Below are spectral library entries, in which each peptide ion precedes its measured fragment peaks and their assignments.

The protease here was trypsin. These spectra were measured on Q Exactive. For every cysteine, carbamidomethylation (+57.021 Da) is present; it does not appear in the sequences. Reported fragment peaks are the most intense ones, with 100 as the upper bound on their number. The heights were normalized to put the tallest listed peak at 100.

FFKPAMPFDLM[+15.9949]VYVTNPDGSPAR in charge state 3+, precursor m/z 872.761
120.081 26 F immonium
121.967 7
123.181 8
129.102 49
136.076 18 Y immonium
169.097 17 internal PA
175.119 17 y1+
213.088 6 internal PD
227.918 14
235.144 9
267.149 14 a2+
300.137 20 internal PAM
326.182 10 y3-NH3+
343.209 11 y3+
360.155 32 internal PFD
404.353 8
428.234 14 internal KPAM
430.240 10 y4+
473.241 9 internal PFDL
487.263 100 y5+
603.296 8
620.275 18 internal PFDLM[+15.9949]
659.287 15 internal PAMPFD
699.341 91 y7+
719.343 12 internal PFDLM[+15.9949]V
722.370 27 b6+
765.634 9
813.384 30 y8+
914.432 85 y9+
1013.500 49 y10+
1081.521 15 b9+
1103.428 7
1176.564 53 y11+
1275.634 30 y12+
1278.639 10
1372.284 8
2598.798 9
Estimated confidence: very strong, 99%